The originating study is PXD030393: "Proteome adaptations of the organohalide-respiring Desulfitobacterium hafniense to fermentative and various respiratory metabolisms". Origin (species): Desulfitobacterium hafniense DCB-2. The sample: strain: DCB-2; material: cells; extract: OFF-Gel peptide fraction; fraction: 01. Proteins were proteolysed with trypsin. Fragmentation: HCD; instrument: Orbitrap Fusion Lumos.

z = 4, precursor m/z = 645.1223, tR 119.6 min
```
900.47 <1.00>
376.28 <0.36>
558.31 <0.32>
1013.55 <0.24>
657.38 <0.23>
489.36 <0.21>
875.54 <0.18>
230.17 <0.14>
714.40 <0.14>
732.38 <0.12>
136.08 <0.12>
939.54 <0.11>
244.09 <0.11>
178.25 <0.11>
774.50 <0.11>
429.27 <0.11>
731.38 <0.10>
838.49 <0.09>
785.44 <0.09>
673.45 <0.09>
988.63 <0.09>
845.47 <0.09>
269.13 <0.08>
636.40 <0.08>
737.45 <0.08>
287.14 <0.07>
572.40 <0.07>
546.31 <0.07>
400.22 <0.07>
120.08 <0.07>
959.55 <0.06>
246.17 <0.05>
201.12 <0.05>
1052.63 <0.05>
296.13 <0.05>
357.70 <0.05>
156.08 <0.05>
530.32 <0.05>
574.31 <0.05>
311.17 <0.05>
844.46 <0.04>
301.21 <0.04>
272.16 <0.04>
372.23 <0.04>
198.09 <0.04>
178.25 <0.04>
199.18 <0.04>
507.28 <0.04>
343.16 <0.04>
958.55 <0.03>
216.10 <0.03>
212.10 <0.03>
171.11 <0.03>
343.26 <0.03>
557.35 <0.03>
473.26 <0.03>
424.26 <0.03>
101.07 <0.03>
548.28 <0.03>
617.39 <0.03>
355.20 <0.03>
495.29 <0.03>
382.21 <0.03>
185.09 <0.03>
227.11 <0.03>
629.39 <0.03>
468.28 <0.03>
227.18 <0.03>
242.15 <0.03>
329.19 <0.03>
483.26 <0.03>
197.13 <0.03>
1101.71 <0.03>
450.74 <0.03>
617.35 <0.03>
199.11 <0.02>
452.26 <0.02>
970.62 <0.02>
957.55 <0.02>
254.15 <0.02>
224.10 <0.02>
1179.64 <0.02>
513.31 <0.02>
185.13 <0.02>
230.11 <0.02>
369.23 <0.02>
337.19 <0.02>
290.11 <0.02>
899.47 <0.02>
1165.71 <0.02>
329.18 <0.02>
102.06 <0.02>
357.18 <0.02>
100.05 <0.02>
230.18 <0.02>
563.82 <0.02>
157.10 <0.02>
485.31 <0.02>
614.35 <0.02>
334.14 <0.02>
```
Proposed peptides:
* (tmt)-AQEVGADIIGASALLTTTM(ox)IK(tmt) | 99%
Modified residues: a TMT 6/10/11-plex tag on the N-terminus, oxidation on M19 and a TMT 6/10/11-plex tag on K21 | Molecular formula: C107[13C]8H199N25[15N]2O36S | Calculated mass: 2576.4501 Da | Mass error: +3.9 ppm | Explained intensity: 68% | Taxon: Desulfitobacterium hafniense | Measured neutral mass: 2576.460 Da | Order not fixed by the main ion series: I9-A13
Labelled peaks:
101.07,imm Q
102.06,imm E
157.10,internal-VG
171.11,internal-IG
185.13,internal-AL
198.09,internal-GAS-H2O
199.18,internal-II-CO
212.10,internal-ASA-H2O
216.10,internal-GAS
227.18,internal-II
230.11,internal-ASA
230.17,whole tag
242.15,internal-IGA
244.09,internal-GAD
254.15,internal-SAL-H2O
272.16,internal-SAL
287.14,internal-GASA
301.21,b1
329.18,internal-IGAS
343.16,internal-VGAD
357.18,internal-QEV
369.23,y4^2
376.28,y1
429.27,b2
489.36,y2
530.32,a3
558.31,b3
572.40,y3-CH4SO
629.39,a4
636.40,y3
657.38,b4
673.45,y4-CH4SO
714.40,b5
737.45,y4
774.50,y5-CH4SO
785.44,b6
838.49,y5
875.54,y6-CH4SO
900.47,b7
939.54,y6
988.63,y7-CH4SO
1013.55,b8
1052.63,y7
1101.71,y8-CH4SO
1165.71,y8